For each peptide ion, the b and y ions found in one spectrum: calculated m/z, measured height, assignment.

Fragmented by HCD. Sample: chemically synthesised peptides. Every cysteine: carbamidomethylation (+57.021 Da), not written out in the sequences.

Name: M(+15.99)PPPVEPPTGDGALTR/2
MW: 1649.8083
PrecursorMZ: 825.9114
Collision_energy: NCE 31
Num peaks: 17
175.119 2 y1
245.095 4 b2
342.148 4 b3
439.201 2 b4
492.759 13 y10^2
517.309 14 y5
538.269 2 b5
655.341 6 y13^2
667.312 7 b6
703.867 100 y14^2
752.394 11 y15^2
887.458 5 y9
984.511 60 y10
1113.553 8 y11
1212.622 3 y12
1309.675 15 y13
1406.727 20 y14

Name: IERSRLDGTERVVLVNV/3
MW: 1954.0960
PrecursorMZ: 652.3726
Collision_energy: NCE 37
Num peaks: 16
118.086 10 y1
232.129 17 y2
243.134 4 b2
321.688 12 b5^2
378.230 2 b6^2
399.235 4 b3
435.743 100 b7^2
464.254 3 b8^2
579.299 5 b10^2
756.418 6 b13^2
778.941 6 y14^2
812.960 4 b14^2
862.494 8 b15^2
870.479 3 b7
919.516 5 b16^2
1085.631 26 y10

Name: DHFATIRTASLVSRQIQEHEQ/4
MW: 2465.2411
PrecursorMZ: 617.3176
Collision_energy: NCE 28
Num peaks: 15
147.076 24 y1
253.093 79 b2
276.119 5 y2
400.162 16 b3
413.178 5 y3
607.320 3 b11^2
642.350 5 b17^3
666.024 8 y17^3
685.364 16 b18^3
689.703 42 y18^3
727.373 5 y12^2
731.050 8 b19^3
738.726 100 y19^3
774.065 11 b20^3
1027.542 11 b18^2

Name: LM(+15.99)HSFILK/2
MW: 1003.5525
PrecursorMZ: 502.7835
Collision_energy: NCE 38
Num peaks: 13
147.113 100 y1
260.197 62 y2
261.127 8 b2
372.724 35 y6^2
373.281 11 y3
398.186 14 b3
446.241 8 y7^2
520.349 17 y4
607.381 35 y5
632.286 32 b5
744.440 32 y6
745.370 7 b6
891.476 2 y7

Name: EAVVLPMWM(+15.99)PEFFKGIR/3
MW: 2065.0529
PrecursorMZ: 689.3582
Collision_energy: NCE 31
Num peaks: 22
175.119 5 y1
201.087 30 b2
300.155 36 b3
345.224 6 y3
399.224 17 b4
473.319 3 y4
497.279 8 y8^2
512.308 4 b5
570.797 2 y9^2
620.388 4 y5
663.837 9 y10^2
729.357 9 y11^2
767.456 6 y6
777.883 100 y12^2
834.425 21 y13^2
883.960 3 y14^2
896.499 2 y7
933.494 2 y15^2
993.552 67 y8
1140.587 4 y9
1326.666 2 y10
1457.707 2 y11